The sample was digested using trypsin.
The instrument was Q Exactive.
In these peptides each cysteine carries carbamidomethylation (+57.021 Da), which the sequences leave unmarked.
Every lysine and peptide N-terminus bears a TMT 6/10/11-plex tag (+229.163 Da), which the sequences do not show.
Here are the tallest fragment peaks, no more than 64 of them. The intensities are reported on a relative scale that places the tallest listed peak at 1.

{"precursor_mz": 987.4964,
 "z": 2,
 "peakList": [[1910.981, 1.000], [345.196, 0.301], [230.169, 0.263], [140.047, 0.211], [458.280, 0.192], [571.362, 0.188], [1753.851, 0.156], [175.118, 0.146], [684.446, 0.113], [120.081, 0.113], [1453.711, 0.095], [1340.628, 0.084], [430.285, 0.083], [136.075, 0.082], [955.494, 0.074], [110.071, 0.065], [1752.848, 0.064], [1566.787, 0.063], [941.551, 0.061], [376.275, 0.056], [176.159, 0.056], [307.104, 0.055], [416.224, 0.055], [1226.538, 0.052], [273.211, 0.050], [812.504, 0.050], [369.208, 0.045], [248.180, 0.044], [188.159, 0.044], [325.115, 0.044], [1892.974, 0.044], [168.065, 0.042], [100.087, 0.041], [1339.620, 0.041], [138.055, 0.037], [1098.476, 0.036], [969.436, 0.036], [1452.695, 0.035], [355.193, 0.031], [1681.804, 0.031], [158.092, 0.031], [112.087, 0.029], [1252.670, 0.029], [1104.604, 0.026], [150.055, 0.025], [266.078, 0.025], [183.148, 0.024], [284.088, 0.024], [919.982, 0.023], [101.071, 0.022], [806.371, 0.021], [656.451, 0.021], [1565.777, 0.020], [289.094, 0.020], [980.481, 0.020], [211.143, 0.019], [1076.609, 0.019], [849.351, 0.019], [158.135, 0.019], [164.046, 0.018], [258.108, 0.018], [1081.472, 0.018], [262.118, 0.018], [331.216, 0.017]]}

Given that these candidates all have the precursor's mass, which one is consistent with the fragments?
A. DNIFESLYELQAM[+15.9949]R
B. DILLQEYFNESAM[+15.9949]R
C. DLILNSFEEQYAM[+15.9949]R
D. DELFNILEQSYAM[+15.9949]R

Option: B; peptide: DILLQEYFNESAM[+15.9949]R. Tally of matched b and y ions: 2 for A, 8 for B, 5 for C and 2 for D.

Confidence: confident
Assignments: 101.071 [Imm-Q]; 112.087 [Imm-R-NH3]; 120.081 [Imm-F]; 136.075 [Imm-Y]; 158.092 [y_1-NH3]; 175.118 [y_1]; 230.169 [cleaved tag]; 345.196 [b_1]; 416.224 [y_4-CH4SO]; 430.285 [a_2]; 458.280 [b_2]; 571.362 [b_3]; 656.451 [a_4]; 684.446 [b_4]; 806.371 [y_7-CH4SO]; 812.504 [b_5]; 941.551 [b_6]; 955.494 [precursor-CH4SO(2+)]; 969.436 [y_8-CH4SO]; 1076.609 [a_7]; 1098.476 [y_9-CH4SO]; 1104.604 [b_7]; 1226.538 [y_10-CH4SO]; 1339.620 [y_11-CH4SO]